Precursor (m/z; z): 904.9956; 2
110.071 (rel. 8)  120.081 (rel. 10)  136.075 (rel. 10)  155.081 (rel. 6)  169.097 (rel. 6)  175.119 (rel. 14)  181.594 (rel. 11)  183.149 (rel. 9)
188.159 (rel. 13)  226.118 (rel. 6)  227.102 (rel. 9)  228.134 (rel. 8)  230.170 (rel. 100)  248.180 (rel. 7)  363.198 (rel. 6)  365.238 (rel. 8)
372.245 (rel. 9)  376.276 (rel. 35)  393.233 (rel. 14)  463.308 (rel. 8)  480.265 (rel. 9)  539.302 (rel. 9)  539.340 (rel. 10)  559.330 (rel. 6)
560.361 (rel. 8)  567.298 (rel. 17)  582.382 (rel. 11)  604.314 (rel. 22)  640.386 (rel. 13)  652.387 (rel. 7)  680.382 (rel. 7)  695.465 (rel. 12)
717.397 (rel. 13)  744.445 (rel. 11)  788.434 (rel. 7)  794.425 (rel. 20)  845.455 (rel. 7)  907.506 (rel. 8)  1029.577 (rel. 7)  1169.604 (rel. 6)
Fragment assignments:
  376.276 y1 +K(+229.16)
  539.340 y2 +Y
  640.386 y3 +T
  393.233 b1 +(+229.16)-Y
  480.265 b2 +S
  567.298 b3 +S
  680.382 b4 +L
  794.425 b5 +N
  907.506 b6 +L
  1169.604 b8 +FD
  365.238 a1
  539.302 a3
  652.387 a4
  120.081 Imm-F
  136.075 Imm-Y
  230.170 whole tag
Assignment: (+229.16)-YSSLNLFDTYK(+229.16)
Confidence in the match: 0.99
PTMs: a TMT 6/10/11-plex tag on the N-terminus and a TMT 6/10/11-plex tag on K11
Monoisotopic mass: 1807.9762 Da
Matched intensity: 55%
Backbone bonds with an ion: 9 of 10
Neutral mass: 1807.977 Da

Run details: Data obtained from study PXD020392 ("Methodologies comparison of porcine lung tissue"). Source species: Sus scrofa domesticus. Conditions of this sample: material: lung tissue; tmt mix: control and hydrogen sulfide inhalation lung samples; fraction: fraction 4. Protease used: trypsin. Fragmentation by HCD; spectra measured on Orbitrap Fusion Lumos.